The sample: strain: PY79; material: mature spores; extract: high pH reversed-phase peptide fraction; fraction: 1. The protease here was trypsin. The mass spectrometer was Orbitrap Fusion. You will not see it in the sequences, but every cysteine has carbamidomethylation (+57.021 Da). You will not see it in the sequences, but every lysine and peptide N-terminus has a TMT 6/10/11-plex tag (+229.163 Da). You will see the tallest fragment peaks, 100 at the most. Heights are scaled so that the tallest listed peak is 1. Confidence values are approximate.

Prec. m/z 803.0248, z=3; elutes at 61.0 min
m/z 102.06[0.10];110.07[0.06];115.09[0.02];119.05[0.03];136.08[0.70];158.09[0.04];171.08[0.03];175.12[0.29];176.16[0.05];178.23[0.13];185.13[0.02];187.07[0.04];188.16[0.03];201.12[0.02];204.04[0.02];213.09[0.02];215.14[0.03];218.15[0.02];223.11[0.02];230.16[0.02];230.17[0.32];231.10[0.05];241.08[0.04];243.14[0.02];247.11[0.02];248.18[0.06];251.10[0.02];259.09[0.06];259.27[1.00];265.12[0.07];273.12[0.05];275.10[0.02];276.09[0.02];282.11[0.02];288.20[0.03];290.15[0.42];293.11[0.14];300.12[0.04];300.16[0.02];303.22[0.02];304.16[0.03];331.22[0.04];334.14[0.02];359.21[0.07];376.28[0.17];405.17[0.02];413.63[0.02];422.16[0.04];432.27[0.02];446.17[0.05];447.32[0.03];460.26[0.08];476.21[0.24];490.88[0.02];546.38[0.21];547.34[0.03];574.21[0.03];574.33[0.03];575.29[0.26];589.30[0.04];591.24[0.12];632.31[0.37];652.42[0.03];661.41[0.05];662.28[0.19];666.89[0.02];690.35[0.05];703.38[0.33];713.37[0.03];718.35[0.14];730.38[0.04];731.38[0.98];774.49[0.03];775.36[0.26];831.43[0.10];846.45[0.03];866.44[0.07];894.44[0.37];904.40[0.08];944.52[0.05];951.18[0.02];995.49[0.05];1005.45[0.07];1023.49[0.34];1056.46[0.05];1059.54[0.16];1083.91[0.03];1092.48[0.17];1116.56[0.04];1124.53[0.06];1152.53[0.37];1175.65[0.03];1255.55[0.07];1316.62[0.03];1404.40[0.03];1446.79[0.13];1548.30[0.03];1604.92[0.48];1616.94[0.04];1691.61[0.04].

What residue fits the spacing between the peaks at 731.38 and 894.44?
gap=163.06; residue=tyrosine (Y); residue mass=163.06

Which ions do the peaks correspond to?
E immonium 102.06
Y immonium 136.08
y1-NH3 158.09
y1 175.12
int LA 185.13
int AD 187.07
int TE-H2O 213.09
int EL-CO 215.14
int YS-CO 223.11
cleaved tag 230.17
int TE 231.10
int EE-H2O 241.08
int EL 243.14
int YS 251.10
int EE 259.09
int YE-CO 265.12
y2-NH3 273.12
int YE-H2O 275.10
y2 290.15
int YE 293.11
int LAD 300.16
a1 331.22
b1 359.21
y3 405.17
int YEE 422.16
a2 432.27
b2 460.26
y4 476.21
y5-NH3 574.21
b3 575.29
y5 591.24
b4 632.31
y6 662.28
a5 703.38
b5-H2O 713.37
b5 731.38
y7 775.36
a6 866.44
b6 894.44
y8 904.40
a7 995.49
y9 1005.45
b7 1023.49
y10 1092.48
a8 1124.53
b8 1152.53
y11 1255.55

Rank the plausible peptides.
ETDGVYEEYSTELADADDR
Match probability: 0.99

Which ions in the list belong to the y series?
y1, y2, y3, y4, y5, y6, y7, y8, y9, y10 and y11.

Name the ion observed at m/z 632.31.
m/z: 632.31 | Ion: b4 | Description: the first 4 residues (ETDG), charge 1+